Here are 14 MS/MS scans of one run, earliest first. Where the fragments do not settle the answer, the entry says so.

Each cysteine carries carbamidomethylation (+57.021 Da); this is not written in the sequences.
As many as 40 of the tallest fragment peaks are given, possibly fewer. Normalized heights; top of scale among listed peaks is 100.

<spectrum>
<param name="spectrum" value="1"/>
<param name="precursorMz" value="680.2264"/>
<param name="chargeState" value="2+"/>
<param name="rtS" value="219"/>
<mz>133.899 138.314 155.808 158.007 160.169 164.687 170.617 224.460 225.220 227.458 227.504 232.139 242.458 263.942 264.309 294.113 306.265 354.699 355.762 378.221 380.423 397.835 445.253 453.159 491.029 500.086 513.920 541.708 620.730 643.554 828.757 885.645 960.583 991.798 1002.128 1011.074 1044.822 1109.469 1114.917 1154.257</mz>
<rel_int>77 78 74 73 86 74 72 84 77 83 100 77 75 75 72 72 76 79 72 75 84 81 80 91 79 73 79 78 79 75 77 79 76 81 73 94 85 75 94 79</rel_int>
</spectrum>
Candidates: no reliable match

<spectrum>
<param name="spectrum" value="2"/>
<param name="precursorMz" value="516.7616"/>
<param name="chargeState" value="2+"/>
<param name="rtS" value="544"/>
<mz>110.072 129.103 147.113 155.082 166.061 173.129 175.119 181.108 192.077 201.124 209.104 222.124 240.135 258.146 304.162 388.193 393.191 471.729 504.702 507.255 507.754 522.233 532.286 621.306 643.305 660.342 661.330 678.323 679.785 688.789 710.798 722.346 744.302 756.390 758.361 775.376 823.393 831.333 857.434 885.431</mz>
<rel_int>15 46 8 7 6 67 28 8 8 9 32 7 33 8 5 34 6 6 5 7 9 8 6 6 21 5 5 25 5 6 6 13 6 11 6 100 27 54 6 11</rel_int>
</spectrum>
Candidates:
* EKPGVESMR - 95%
Residues whose order the peaks leave open: E1-K2, S7-M8
Assignments: 175.119 y1; 240.135 b2-H2O; 258.146 b2; 388.193 y7++; 393.191 y3; 507.754 precursor-H2O++; 522.233 y4; 621.306 y5; 678.323 y6; 758.361 y7-NH3; 775.376 y7

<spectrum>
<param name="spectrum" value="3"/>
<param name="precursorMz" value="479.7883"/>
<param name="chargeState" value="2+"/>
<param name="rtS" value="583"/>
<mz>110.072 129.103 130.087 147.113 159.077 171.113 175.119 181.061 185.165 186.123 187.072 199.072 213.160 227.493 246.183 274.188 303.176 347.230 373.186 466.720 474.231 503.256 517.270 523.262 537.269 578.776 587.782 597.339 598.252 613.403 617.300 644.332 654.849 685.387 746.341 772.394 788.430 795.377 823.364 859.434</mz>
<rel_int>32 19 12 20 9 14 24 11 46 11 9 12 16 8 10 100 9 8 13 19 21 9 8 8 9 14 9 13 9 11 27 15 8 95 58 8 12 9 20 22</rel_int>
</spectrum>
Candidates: no reliable match

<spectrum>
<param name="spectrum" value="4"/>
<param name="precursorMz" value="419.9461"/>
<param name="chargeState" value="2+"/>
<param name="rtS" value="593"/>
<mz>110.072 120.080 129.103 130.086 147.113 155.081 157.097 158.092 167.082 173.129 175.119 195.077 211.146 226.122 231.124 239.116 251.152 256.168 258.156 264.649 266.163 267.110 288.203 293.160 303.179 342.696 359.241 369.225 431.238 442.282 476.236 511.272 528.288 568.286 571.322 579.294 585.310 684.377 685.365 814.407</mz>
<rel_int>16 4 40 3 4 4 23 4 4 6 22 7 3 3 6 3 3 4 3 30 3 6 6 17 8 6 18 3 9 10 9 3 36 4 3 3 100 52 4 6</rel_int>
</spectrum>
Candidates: no reliable match

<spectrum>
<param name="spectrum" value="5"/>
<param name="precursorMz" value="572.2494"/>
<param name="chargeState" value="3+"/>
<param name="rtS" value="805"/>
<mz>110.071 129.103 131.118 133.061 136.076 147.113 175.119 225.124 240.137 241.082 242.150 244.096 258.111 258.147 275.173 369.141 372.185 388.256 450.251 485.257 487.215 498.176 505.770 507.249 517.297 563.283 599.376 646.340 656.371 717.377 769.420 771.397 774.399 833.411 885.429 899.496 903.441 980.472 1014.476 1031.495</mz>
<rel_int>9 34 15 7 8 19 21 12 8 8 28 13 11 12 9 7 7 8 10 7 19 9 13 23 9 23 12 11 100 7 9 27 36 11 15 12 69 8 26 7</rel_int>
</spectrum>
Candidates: not identified

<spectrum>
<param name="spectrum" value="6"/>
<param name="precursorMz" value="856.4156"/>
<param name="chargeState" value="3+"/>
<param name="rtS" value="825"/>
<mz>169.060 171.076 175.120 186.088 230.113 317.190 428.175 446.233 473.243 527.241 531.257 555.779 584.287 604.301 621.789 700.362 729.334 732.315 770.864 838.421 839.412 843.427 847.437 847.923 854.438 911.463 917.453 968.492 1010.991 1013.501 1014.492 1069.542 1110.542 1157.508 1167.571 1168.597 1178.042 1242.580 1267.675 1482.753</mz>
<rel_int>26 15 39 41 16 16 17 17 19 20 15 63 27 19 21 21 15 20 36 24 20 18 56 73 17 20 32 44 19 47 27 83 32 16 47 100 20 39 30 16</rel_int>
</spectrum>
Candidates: none found

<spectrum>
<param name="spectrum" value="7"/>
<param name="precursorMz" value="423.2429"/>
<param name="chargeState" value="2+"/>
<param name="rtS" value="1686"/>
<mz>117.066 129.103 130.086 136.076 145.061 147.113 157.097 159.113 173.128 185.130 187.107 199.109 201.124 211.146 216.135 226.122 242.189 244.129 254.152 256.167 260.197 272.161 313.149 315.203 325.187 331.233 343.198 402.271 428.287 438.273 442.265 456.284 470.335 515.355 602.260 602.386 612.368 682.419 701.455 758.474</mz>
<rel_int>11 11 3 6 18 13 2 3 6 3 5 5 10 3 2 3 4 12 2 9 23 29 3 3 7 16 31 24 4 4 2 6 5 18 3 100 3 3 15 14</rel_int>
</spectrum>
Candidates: unknown
Seems to contain ions of: SGVSLAALK (2+), giving 145.061 b2; 147.113 y1; 244.129 b3; 260.197 y2; 331.233 y3; 402.271 y4; 515.355 y5; 602.386 y6; 701.455 y7; 758.474 y8

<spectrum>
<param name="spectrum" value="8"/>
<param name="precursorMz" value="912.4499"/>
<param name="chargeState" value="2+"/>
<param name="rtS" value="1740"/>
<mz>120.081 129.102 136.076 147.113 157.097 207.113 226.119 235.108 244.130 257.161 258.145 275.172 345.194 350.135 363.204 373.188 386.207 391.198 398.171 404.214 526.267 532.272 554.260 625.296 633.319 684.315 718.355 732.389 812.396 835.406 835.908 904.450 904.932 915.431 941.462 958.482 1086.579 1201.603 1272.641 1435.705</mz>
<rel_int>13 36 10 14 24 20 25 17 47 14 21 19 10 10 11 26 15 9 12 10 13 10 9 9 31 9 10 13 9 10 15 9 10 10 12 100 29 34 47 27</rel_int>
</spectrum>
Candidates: unidentified

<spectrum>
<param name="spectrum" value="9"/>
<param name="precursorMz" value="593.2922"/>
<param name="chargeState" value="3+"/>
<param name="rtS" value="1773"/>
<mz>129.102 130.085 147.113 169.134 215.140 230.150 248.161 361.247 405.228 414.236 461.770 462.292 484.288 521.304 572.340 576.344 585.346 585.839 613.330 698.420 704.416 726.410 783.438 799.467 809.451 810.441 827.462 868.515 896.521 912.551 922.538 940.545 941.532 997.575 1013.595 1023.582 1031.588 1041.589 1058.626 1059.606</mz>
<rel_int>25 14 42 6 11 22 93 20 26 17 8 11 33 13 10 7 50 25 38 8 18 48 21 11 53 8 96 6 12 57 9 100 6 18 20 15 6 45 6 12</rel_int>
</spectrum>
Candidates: none found

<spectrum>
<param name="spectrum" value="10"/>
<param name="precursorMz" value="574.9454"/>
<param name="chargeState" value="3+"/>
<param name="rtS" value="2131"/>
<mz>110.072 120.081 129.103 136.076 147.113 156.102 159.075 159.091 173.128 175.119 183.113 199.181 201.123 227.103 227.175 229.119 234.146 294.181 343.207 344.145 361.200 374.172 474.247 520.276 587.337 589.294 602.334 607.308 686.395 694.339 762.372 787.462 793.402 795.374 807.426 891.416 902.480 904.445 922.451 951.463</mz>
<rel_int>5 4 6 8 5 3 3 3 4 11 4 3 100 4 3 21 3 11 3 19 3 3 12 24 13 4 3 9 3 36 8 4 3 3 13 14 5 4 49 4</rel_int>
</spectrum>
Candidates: no reliable match
Seems to contain ions of: DIDISSPEFK (2+), giving 147.113 y1; 229.119 b2; 294.181 y2; 344.145 b3; 520.276 y4; 607.308 y5; 694.339 y6; 807.426 y7; 922.451 y8

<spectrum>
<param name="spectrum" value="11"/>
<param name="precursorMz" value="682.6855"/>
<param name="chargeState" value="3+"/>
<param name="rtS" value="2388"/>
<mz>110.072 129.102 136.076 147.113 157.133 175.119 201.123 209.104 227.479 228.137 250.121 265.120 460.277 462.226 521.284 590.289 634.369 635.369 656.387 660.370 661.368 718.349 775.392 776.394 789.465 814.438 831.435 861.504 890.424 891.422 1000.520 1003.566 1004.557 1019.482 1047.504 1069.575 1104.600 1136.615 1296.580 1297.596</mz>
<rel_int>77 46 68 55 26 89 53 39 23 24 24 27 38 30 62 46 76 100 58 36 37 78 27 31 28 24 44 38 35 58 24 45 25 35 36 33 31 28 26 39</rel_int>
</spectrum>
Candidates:
* ALSRQLSSGVSEIQQTADR - 90%
Residues whose order the peaks leave open: A1-V10, S11-E12, T16-D18
Assignments: 157.133 a2; 175.119 y1; 462.226 y4; 590.289 y5; 718.349 y6; 831.435 y7; 1047.504 y9; 1069.575 b11-NH3

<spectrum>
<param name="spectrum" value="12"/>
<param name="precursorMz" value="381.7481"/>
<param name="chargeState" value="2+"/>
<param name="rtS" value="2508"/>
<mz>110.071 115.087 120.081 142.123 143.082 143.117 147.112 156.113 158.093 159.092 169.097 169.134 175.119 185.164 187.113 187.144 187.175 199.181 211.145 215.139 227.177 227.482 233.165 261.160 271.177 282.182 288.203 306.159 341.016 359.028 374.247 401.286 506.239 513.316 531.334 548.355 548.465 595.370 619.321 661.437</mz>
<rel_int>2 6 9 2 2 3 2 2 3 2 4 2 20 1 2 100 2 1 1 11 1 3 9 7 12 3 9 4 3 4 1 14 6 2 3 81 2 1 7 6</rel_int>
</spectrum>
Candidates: not identified

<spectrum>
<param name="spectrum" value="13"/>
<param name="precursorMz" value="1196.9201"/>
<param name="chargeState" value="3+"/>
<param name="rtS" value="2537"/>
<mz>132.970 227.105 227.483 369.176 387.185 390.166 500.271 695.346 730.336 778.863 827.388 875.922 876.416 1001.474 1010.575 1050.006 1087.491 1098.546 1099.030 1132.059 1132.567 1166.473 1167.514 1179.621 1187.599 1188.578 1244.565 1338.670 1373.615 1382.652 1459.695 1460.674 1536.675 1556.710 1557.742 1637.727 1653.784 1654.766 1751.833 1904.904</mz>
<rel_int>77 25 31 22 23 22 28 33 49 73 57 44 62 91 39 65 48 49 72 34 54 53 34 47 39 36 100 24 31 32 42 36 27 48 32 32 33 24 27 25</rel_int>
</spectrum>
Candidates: no peptide assigned

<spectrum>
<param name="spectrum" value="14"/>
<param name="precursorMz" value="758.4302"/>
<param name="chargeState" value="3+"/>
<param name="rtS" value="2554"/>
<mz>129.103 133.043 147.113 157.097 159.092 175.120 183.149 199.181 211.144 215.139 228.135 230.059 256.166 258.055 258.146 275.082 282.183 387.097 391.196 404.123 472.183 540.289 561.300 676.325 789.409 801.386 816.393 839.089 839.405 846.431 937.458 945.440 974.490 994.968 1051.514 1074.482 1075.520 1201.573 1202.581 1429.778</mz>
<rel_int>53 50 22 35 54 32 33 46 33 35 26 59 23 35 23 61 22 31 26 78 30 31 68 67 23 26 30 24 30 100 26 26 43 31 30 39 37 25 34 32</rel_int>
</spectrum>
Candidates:
* IINLGPVHPGPLSPEPQPVGVR - 25%
* something else - 75%
Assignments: 175.120 y1; 199.181 a2; 1429.778 y14

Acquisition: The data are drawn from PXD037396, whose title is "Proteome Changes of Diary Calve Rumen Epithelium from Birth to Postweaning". The sample derives from Bos taurus. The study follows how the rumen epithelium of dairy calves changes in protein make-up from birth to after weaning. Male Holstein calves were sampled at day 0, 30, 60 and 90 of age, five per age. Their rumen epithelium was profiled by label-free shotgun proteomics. Experimental condition: strain: Holstein; material: rumen epithelium. The peptides come from proteins digested with trypsin. Instrument: Q Exactive HF (fragmentation by HCD).